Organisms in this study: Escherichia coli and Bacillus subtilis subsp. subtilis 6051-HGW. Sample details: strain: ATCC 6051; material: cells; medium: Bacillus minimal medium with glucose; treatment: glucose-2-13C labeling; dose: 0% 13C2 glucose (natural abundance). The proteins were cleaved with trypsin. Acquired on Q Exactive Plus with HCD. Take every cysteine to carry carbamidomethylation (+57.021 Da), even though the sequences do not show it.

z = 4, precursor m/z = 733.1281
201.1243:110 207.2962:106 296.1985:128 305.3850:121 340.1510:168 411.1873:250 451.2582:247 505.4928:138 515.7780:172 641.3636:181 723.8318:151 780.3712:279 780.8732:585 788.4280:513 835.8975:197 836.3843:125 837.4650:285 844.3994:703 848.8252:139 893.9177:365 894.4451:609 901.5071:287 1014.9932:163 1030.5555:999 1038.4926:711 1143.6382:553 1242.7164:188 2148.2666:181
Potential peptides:
- RLLEEFLELVQIDSETKHEAEICK | 0.90
Mods: only the fixed ones; Chemical formula: C128H209N33O43S; Precursor mass error: -2.4 ppm; Bond coverage: 8 of 23; Protein match: Uncharacterized protein YqjE (yqjE, P54542); Residues: 6-29; Measured neutral mass: 2928.483 Da; Residues whose order the peaks leave open: R1-E5, D13-K24
Annotated peaks:
  723.8318 y12++
  780.3712 y13++
  844.3994 y14++
  1014.9932 y17++
  641.3636 b5+
  788.4280 b6+
  901.5071 b7+
  451.2582 b7++
  1030.5555 b8+
  515.7780 b8++
  1143.6382 b9+
  1242.7164 b10+
  835.8975 y14-NH3++